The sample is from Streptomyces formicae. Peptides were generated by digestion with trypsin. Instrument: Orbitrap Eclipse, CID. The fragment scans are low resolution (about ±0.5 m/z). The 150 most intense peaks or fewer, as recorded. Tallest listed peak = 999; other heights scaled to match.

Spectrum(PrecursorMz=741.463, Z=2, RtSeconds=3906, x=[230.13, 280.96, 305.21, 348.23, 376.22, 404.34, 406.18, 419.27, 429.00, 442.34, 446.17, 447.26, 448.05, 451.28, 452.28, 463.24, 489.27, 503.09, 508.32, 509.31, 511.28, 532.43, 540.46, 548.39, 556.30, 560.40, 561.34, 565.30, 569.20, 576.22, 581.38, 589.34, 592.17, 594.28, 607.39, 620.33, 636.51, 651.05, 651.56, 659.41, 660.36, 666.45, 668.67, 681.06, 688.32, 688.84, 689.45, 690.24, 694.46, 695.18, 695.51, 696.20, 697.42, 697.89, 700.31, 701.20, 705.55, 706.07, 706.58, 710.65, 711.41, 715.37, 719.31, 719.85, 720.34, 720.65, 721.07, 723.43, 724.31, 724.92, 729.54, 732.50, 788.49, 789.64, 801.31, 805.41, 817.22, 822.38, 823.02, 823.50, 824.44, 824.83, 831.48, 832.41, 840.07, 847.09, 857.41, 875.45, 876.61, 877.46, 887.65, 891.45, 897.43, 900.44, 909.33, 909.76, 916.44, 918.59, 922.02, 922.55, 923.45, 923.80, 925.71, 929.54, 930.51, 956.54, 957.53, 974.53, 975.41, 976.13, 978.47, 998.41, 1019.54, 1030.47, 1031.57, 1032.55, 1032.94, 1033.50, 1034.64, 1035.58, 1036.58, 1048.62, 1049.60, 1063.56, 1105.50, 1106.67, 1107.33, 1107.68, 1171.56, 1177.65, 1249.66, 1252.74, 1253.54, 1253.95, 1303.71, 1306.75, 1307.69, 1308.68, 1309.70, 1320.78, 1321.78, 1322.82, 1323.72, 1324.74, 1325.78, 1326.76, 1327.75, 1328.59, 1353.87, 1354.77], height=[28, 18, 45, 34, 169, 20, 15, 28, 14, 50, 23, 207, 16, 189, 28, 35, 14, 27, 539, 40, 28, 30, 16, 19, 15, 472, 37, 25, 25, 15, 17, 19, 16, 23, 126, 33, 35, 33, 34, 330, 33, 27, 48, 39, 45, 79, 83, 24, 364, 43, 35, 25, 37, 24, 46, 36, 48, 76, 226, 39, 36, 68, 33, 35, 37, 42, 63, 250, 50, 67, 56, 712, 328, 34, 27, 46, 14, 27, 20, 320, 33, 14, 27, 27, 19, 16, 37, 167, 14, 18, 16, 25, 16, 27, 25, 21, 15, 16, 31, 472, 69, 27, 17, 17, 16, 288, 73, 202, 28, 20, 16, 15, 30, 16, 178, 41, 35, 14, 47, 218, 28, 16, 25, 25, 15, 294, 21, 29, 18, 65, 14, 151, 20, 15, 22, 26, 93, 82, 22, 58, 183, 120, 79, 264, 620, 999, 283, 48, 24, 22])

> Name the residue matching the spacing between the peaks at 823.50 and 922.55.
Delta = 99.05; match: valine (V) (residue mass 99.07).

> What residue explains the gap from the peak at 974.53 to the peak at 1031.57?
Difference 57.04, in line with glycine (G) (residue mass 57.02).

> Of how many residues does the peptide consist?
9 residues long.

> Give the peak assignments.
348.23  a1+
376.22  b1+
419.27  a2+
447.26  b2+
451.28  y1+
452.28  y1+ isotope
508.32  y2+
509.31  y2+ isotope
532.43  a3+
560.40  b3+
561.34  b3+ isotope
607.39  y3+
659.41  b4+
660.36  b4+ isotope
694.46  y4+
732.50  precursor-H2O++
788.49  b5+
789.64  b5+ isotope
805.41  y5-H2O+
823.50  y5+
824.44  y5+ isotope
857.41  b6-H2O+
875.45  b6+
876.61  b6+ isotope
922.55  y6+
923.45  y6+ isotope
956.54  b7-H2O+
957.53  b7-H2O+ isotope
974.53  b7+
975.41  b7+ isotope
1031.57  b8+
1032.55  b8+ isotope
1035.58  y7+
1036.58  y7+ isotope
1106.67  y8+

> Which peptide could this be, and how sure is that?
[+304.2071]-AAIVESVGK[+304.2071] 0.99

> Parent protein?
2-deoxy-scyllo-inosamine dehydrogenase (KY5_1812, A0A291Q4W5), residues 3 to 11.

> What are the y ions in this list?
y1, y2, y3, y4, y5, y6, y7 and y8.